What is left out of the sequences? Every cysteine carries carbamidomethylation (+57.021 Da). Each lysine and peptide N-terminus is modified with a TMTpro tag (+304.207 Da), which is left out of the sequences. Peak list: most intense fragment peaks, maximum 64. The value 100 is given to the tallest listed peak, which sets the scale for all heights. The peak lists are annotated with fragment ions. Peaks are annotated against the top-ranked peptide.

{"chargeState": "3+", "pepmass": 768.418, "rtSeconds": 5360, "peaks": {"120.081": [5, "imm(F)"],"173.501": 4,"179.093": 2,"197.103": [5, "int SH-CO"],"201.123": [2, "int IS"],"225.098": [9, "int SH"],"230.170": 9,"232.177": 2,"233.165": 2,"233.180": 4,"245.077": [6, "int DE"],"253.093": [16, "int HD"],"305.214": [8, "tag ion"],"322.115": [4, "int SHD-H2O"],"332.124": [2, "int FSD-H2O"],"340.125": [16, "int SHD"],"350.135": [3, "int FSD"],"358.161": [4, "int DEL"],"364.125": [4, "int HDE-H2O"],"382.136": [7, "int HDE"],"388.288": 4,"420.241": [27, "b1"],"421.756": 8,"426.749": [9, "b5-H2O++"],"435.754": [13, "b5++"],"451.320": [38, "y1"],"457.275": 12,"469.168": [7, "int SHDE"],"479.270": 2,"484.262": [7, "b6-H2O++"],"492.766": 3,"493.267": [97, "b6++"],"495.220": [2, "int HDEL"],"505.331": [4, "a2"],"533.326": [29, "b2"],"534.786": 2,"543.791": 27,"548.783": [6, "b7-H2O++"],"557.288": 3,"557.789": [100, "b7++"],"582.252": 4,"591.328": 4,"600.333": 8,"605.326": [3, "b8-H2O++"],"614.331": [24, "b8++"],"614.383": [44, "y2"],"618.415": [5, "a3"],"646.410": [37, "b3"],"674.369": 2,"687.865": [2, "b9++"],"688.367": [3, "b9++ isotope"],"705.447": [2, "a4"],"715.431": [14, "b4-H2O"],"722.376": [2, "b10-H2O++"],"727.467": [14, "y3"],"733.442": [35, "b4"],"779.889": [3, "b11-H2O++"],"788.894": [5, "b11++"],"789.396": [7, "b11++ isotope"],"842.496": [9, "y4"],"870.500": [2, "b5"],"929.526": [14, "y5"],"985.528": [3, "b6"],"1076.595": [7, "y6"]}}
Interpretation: DLISHDELFSDIYK (prob. 0.99)
Modified residues: only the fixed ones; Monoisotopic mass: 2302.2342 Da; Explained intensity: 87%; Backbone bonds with an ion: 13 of 13; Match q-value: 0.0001; Neutral mass: 2302.232 Da

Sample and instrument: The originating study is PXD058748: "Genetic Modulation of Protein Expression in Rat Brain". This one is from Rattus norvegicus. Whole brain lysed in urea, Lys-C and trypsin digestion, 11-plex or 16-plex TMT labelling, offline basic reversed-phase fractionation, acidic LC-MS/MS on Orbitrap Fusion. The sample: material: whole brain. Proteolysis was carried out with trypsin. Spectra from Orbitrap Fusion, fragmentation method HCD.